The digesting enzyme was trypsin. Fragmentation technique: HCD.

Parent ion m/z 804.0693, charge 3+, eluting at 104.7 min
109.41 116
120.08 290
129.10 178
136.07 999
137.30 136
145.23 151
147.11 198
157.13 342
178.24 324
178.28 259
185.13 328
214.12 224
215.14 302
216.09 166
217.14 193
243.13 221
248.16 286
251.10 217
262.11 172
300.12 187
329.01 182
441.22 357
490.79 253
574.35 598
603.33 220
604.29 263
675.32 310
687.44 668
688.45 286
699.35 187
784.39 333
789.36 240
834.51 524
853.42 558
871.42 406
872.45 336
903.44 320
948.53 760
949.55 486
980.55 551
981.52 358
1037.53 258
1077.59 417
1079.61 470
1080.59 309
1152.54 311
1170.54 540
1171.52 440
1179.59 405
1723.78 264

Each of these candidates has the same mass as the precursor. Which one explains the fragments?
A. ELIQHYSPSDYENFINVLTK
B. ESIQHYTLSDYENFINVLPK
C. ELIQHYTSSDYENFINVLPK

A fits best.

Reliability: 0.99
Identified fragments:
147.11: y1 +K
248.16: y2 +T
574.35: y5 +NVL
687.44: y6 +I
834.51: y7 +F
948.53: y8 +N
1077.59: y9 +E
243.13: b2 +EL
784.39: b6
871.42: b7 +S
1170.54: b10 +PSD
1723.78: b14
129.10: y1-H2O
603.33: b5-H2O
853.42: b7-H2O
1152.54: b10-H2O
215.14: a2
251.10: internal YS
120.08: imm. F
136.07: imm. Y